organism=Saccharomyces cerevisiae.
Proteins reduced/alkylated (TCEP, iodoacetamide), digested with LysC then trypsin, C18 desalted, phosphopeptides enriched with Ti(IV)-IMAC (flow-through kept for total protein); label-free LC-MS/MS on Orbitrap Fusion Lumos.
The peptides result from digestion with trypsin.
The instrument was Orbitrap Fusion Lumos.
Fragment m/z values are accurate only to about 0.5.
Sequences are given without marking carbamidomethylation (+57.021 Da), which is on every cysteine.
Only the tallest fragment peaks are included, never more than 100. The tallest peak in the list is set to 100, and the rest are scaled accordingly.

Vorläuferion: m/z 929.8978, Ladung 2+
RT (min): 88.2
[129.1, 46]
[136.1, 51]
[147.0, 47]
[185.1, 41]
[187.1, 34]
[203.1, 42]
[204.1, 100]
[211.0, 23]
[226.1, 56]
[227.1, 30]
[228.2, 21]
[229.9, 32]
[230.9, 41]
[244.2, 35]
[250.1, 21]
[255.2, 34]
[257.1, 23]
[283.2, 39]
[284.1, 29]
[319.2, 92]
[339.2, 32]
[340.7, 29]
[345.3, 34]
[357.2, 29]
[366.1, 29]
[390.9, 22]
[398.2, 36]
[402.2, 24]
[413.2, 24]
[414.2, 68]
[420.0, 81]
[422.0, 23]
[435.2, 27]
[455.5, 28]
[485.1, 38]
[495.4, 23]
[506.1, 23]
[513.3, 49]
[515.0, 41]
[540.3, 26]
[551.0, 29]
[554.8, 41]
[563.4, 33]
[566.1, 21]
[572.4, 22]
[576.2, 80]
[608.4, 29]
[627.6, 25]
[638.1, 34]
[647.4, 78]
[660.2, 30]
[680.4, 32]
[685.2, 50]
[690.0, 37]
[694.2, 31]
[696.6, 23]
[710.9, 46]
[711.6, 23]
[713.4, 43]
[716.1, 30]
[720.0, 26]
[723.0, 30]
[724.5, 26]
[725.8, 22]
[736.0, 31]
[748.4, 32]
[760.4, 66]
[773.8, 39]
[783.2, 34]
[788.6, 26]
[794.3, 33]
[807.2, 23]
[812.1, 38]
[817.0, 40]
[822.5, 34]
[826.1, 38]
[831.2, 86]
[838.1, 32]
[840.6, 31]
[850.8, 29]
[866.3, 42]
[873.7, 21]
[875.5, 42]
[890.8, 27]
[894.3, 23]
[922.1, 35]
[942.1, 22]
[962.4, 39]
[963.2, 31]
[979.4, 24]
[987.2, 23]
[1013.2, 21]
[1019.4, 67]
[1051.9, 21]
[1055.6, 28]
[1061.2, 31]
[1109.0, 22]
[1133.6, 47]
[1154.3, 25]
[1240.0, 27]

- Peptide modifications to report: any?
  Yes, the peptide carries phosphorylation on S4.

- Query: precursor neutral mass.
  From (m/z − 1.00728) × 2 we get 1857.781 Da.

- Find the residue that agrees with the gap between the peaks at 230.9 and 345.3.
  Gap: 114.4 | Match: asparagine (N) | Residue mass: 114.0

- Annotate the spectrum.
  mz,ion
129.1,y1-H2O+
147.0,y1+
203.1,a2+
204.1,y2+
230.9,b2+
319.2,y3+
345.3,b3+
402.2,y4-H2O+
414.2,b4-H3PO4+
420.0,y4+
513.3,b5-H3PO4+
576.2,y6+
647.4,y7+
760.4,y8+
875.5,y9+
962.4,y10+
1019.4,y11+
1133.6,y12+

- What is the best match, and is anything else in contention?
  #1 TENS[Phospho]VDNGSDLAGVTDGK 0.98

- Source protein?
  Transcription initiation factor TFIID subunit 1 (TAF1, P46677), residues 1008 to 1025.

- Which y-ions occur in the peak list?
  y1, y2, y3, y4, y6, y7, y8, y9, y10, y11 and y12.